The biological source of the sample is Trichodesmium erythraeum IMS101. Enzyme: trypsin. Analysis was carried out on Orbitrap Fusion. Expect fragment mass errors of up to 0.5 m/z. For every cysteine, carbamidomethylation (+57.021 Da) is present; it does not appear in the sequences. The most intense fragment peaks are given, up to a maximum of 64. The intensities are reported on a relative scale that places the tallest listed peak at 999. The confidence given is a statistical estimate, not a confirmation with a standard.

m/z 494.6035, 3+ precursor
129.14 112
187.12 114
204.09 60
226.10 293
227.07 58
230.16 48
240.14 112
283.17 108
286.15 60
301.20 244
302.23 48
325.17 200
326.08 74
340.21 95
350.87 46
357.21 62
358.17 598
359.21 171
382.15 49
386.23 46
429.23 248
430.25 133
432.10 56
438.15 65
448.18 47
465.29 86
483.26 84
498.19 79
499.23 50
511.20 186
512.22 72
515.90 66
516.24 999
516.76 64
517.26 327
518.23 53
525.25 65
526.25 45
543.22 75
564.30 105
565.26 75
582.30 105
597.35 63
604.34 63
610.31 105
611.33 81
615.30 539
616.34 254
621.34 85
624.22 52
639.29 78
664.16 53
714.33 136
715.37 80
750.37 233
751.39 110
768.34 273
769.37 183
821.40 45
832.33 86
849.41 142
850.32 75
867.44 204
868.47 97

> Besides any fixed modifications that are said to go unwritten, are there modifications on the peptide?
Negative.

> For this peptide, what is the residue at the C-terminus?
Residue: lysine (K).

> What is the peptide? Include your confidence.
EKPQVGEVVSAGPGK
Posterior probability: 99%

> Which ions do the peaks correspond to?
187.12 y2-NH3, 204.09 y2, 230.16 a2, 240.14 b2-H2O, 283.17 y3-H2O, 301.20 y3, 340.21 y4-H2O, 358.17 y4, 359.21 y4 13C, 429.23 y5, 465.29 b4-H2O, 483.26 b4, 498.19 y6-H2O, 516.24 y6, 564.30 y12(2+) or b5-H2O, 582.30 b5, 597.35 y7-H2O, 615.30 y7, 616.34 y7 13C, 621.34 b6-H2O, 639.29 b6, 714.33 y8, 715.37 y8 13C, 750.37 b7-H2O, 751.39 b7-H2O 13C, 768.34 b7, 849.41 b8-H2O, 850.32 b8-H2O 13C, 867.44 b8, 868.47 b8 13C

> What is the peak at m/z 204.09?
m/z 204.09 = y2; the last 2 residues (GK), charge 1+.

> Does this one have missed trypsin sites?
Zero missed sites.

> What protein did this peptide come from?
Co-chaperonin GroES (groES, Q10WQ5), residues 41 to 55.

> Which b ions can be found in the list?
b4, b5, b6, b7 and b8.